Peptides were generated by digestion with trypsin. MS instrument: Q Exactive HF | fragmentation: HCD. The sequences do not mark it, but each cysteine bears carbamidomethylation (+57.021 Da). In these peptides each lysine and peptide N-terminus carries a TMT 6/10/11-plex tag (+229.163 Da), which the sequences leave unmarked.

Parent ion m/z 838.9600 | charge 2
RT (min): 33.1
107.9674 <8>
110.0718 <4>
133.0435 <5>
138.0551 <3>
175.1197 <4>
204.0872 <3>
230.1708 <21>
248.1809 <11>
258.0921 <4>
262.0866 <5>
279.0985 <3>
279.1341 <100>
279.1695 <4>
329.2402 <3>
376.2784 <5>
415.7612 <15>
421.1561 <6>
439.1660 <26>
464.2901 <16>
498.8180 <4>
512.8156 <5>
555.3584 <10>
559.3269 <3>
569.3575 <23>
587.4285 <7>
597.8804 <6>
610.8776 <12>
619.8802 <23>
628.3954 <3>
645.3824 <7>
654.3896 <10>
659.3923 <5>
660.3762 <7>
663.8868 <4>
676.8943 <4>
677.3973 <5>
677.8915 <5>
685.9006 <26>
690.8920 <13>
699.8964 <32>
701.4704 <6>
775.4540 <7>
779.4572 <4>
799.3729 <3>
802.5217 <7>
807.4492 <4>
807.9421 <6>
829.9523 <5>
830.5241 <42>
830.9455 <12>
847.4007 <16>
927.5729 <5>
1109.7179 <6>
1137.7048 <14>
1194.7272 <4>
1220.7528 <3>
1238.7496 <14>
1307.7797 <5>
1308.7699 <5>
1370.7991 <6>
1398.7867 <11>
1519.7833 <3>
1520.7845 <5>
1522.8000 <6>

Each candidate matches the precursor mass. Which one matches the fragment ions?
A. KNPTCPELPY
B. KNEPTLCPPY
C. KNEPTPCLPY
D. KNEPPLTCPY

D, which is KNEPPLTCPY. The counts of b and y ions that match are 5 for A, 8 for B, 8 for C and 14 for D.

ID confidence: 99%
Peak annotations:
m/z 133.0435: C(cam) immonium
m/z 230.1708: intact tag
m/z 258.0921: int. CP
m/z 262.0866: int. TC
m/z 279.1341: y2
m/z 421.1561: y3-H2O
m/z 439.1660: y3
m/z 512.8156: b5++
m/z 569.3575: b6++
m/z 587.4285: b1
m/z 610.8776: b7-H2O++
m/z 619.8802: b7++
m/z 690.8920: b8-H2O++
m/z 699.8964: b8++
m/z 701.4704: b2
m/z 802.5217: a3
m/z 829.9523: precursor-H2O++
m/z 830.5241: b3
m/z 847.4007: y7
m/z 927.5729: b4
m/z 1109.7179: a6
m/z 1137.7048: b6
m/z 1220.7528: b7-H2O
m/z 1238.7496: b7
m/z 1398.7867: b8